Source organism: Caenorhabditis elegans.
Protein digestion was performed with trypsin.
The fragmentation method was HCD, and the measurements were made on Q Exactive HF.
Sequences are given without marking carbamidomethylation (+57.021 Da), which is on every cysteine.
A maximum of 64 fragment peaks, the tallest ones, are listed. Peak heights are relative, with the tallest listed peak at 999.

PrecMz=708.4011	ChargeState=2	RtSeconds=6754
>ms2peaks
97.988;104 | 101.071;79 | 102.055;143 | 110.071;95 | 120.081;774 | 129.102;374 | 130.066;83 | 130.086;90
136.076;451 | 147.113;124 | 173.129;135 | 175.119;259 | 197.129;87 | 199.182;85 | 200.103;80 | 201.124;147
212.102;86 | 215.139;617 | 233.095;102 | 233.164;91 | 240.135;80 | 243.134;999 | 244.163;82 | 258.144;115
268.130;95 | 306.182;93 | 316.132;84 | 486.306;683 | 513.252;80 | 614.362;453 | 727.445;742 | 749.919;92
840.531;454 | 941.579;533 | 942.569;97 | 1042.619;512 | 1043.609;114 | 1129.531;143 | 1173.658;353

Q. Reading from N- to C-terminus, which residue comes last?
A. Arginine (R).

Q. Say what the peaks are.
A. y1 (175.119), y4 (486.306), y5 (614.362), y6 (727.445), y7 (840.531), y8 (941.579), y9 (1042.619), y10 (1173.658), b2 (243.134), a2 (215.139), internal MT (233.095), imm Q (101.071), imm E (102.055)

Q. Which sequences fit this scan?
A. LEMTTLIQPITR, high, 99%

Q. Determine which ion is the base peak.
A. m/z 243.134 is due to b2, that is, the first 2 residues (LE), charge 1+.

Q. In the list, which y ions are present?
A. y1, y4, y5, y6, y7, y8, y9 and y10.